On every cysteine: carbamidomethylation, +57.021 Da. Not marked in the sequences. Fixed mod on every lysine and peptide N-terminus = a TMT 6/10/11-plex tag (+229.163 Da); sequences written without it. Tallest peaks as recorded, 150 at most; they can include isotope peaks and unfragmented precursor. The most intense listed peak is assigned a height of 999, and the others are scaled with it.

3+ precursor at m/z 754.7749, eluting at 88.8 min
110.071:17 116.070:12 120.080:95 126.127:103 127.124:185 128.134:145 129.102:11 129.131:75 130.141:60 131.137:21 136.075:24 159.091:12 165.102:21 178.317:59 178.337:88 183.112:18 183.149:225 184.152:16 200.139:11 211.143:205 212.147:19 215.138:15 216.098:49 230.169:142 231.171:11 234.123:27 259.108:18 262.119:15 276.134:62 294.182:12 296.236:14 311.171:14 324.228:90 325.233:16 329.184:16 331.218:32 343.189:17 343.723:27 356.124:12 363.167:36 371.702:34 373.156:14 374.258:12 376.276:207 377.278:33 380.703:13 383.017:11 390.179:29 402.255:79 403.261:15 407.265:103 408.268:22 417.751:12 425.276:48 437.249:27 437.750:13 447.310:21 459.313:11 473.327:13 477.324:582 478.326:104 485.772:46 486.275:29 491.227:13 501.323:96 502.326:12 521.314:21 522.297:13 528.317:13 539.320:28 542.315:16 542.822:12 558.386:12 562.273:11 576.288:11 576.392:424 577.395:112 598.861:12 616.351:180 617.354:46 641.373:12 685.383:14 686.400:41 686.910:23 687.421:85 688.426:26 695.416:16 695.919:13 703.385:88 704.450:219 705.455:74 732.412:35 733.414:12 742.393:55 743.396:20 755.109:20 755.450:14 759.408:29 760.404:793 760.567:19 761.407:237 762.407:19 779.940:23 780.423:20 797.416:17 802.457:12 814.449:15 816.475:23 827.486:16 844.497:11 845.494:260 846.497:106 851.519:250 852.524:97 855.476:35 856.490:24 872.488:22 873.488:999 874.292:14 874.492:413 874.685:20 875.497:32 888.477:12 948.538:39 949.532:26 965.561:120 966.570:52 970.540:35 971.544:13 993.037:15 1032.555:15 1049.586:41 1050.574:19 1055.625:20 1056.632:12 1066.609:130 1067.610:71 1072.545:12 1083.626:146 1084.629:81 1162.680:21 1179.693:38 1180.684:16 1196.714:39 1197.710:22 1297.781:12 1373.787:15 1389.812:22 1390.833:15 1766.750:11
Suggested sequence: TAVDSGIPLLTNFQVTK, probability 0.99
PTMs: only the fixed ones
Mass error: -0.4 ppm
Matched intensity: 86%
Backbone bonds with an ion: 16 of 16
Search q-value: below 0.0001
From protein: Carbamoyl-phosphate synthase [ammonia], mitochondrial (CPS1, P31327)
Measured neutral mass: 2261.303 Da
Stretches of unproven order: none
What each peak is: 873.488 b7 | 760.404 b6 | 477.324 y2 | 576.392 y3 | 874.492 b7 13C | 845.494 a7 | 851.519 y5 | 761.407 b6 13C | 183.149 IP-CO internal | 704.450 y4 | 376.276 y1 | 211.143 IP internal | 127.124 reporter ion | 616.351 b4 | 1083.626 b9 | 128.134 reporter ion | 230.169 intact tag | 1066.609 y7 | 965.561 y6 | 577.395 y3 13C | 846.497 a7 13C | 478.326 y2 13C | 126.127 reporter ion | 852.524 y5 13C | 501.323 b3 | 120.080 imm F | 324.228 IPL internal | 703.385 b5 | 687.421 y4-NH3 | 1084.629 b9 13C | 402.255 b2 | 129.131 reporter ion | 705.455 y4 13C | 1067.610 y7 13C | 276.134 FQ internal | 130.141 reporter ion | 742.393 b6-H2O | 966.570 y6 13C | 216.098 TN internal | 425.276 PLLT internal | 617.354 b4 13C | 1049.586 y7-NH3 | 948.538 y6-NH3 | 1196.714 b10 | 1179.693 y8 | 363.167 TNF internal | 970.540 b8 | 732.412 a6 | 855.476 b7-H2O | 377.278 y1 13C | 331.218 b1 | 875.497 b7 13C2 | 390.179 NFQ internal | 539.320 PLLTN internal | 234.123 NF-CO internal | 343.723 y4-H2O++ | 688.426 y4-NH3 13C | 1197.710 b10 13C | 872.488 y14-H2O++ | 131.137 reporter ion | 1055.625 a9 | 743.396 b6-H2O 13C | 212.147 IP internal 13C | 762.407 b6 13C2 | 325.233 IPL internal 13C | 695.416 y10++ | 329.184 LTN internal | 184.152 IP-CO internal 13C | 403.261 b2 13C | 215.138 LT internal | 262.119 NF internal | 311.171 LTN-H2O internal | 971.544 b8 13C | 491.227 TNFQ internal | 695.919 y10++ 13C | 473.327 a3 | 374.258 a2 | 502.326 b3 13C | 558.386 y3-H2O | 1056.632 a9 13C | 417.751 y5-NH3++ | 733.414 a6 13C | 231.171 intact tag 13C | 459.313 y2-H2O

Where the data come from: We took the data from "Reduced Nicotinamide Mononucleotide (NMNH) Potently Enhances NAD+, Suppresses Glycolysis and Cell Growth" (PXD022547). Sample origin: Homo sapiens. Recorded for this sample: material: cultured cells. Cleaved with trypsin. Mass spectrometer: Orbitrap Fusion Lumos. Fragmentation method: HCD.